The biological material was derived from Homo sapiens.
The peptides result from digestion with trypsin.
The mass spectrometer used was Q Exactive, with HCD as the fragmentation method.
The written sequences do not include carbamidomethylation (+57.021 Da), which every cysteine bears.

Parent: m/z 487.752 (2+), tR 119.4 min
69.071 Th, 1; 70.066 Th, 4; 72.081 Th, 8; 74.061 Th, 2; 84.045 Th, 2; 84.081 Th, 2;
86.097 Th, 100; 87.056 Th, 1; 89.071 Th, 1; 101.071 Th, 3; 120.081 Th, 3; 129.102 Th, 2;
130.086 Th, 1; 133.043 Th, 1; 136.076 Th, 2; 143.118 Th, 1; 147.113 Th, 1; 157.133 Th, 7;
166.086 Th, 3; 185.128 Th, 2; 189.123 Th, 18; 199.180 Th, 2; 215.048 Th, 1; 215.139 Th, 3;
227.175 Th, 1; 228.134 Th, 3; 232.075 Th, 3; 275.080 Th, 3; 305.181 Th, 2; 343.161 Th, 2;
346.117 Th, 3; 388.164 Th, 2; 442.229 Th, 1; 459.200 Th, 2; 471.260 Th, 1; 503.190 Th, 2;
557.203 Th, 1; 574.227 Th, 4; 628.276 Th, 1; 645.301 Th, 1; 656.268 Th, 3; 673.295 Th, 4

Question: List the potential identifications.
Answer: ACNLDVILG
Assignment confidence: high
Other contenders: none found

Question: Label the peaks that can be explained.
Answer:
72.081,V immonium
86.097,L/I immonium
87.056,N immonium
133.043,C(cam) immonium
189.123,y2
199.180,int(IL-CO)
227.175,int(IL)
228.134,int(NL)
232.075,b2
275.080,int(CN)
343.161,int(NLD)
346.117,b3
388.164,int(CNL)
442.229,int(NLDV)
459.200,b4
503.190,int(CNLD)
557.203,b5-NH3
574.227,b5
645.301,a6
656.268,b6-NH3
673.295,b6

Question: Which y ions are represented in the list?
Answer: y2.